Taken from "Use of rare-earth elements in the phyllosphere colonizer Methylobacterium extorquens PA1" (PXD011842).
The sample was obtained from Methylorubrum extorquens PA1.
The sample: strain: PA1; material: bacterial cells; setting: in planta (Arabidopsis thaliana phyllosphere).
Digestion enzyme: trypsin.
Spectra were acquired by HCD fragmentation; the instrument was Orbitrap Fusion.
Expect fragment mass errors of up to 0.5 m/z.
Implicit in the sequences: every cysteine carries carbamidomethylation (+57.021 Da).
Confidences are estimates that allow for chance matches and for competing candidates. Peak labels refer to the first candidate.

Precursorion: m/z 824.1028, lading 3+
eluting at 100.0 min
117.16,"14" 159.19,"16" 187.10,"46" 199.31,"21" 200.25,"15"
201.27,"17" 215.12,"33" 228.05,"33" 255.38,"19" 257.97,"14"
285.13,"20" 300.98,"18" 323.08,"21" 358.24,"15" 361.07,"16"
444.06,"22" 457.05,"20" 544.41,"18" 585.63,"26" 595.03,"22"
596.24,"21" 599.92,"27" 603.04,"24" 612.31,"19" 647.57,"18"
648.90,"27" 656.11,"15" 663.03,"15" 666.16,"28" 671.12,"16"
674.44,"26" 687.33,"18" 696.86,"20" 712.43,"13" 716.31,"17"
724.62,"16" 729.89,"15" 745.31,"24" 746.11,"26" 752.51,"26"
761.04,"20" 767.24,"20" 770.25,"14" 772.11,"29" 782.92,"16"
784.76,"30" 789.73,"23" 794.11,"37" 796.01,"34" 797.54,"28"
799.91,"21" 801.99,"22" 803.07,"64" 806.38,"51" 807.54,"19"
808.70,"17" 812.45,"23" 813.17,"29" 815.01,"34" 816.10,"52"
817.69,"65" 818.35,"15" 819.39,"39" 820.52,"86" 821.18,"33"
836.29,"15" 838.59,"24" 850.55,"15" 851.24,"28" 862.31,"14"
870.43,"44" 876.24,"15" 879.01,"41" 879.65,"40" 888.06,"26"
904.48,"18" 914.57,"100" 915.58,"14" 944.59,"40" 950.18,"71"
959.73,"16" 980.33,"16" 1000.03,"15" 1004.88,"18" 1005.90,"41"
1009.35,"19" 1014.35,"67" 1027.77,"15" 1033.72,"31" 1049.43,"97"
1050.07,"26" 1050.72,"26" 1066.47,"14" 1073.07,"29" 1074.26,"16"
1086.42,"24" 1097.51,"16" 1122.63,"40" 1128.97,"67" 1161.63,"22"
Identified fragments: 914.57 is y17(2+), 1049.43 is y20(2+), 950.18 is y18(2+), 1128.97 is y22(2+), 1014.35 is y19(2+), 187.10 is a2, 879.01 is y16(2+), 794.11 is y14(2+), 215.12 is b2, 361.07 is y3, 818.35 is precursor-H2O(3+), 850.55 is y15(2+)
Proposed peptide: DVSAAQAAGLTNAIIDRLTLDEGR
Estimated probability: 99%
Chemical formula: C103H176N32O38; Theoretical neutral mass: 2469.2823 Da; Intensity explained: 22%; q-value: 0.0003; Taxon: Methylorubrum extorquens; Measured neutral mass: 2469.287 Da; Order not shown by the fragments: D1-V2, S3-A4, T11-D21, E22-R24